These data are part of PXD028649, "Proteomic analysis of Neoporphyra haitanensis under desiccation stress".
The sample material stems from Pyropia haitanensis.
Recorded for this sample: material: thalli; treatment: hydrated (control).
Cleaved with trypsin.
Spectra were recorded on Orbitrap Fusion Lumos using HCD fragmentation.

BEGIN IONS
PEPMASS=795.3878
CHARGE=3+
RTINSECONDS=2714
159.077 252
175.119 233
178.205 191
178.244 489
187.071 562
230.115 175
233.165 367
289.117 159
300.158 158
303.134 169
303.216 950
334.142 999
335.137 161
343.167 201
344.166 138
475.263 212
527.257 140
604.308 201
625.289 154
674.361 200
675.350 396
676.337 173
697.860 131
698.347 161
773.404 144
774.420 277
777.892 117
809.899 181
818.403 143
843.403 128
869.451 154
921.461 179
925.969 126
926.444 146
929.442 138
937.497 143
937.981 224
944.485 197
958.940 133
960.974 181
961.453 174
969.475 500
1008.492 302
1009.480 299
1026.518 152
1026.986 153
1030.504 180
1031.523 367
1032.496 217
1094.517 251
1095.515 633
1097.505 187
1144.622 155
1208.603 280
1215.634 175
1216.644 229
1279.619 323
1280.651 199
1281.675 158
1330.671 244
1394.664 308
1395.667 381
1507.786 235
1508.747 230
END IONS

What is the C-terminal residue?
R, arginine.

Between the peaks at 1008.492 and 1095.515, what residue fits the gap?
The match is serine (S): gap 87.023, residue mass 87.032.

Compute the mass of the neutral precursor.
That works out to 2383.142 Da: (m/z − 1.00728) × 3.

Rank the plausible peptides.
- GEFLSNTQLDALSSM[Oxidation]VAEGN[Deamidated]KR | 0.99

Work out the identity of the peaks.
159.08	a2
175.12	y1
187.07	b2
230.12	internal TQ
300.16	internal LDA
303.13	internal SNT
303.22	y2
334.14	b3
475.26	y4
604.31	y5
675.35	y6
774.42	y7
809.90	y15-17^2
818.40	y15^2
921.46	y8
925.97	y17^2
944.49	y9-64
960.97	y18-17^2
969.48	y18^2
1008.49	y9
1031.52	y10-64
1095.52	y10
1208.60	y11
1215.63	y12-64
1216.64	y12-64 13C
1279.62	y12
1330.67	y13-64
1394.66	y13
1395.67	y13 13C

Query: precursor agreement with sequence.
m/z calculated: 795.3848. Resulting error: +3.8 ppm.

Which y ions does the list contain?
y1, y2, y4, y5, y6, y7, y8, y9, y10, y11, y12, y13, y15, y17 and y18.

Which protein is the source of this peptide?
C-phycocyanin beta chain (cpcB, Q1XDB0, Pyropia yezoensis), residues 16 to 37; it is shared, with other genes numbering 2.

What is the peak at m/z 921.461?
m/z 921.461: y8, the last 8 residues (MVAEGNKR), charge 1+.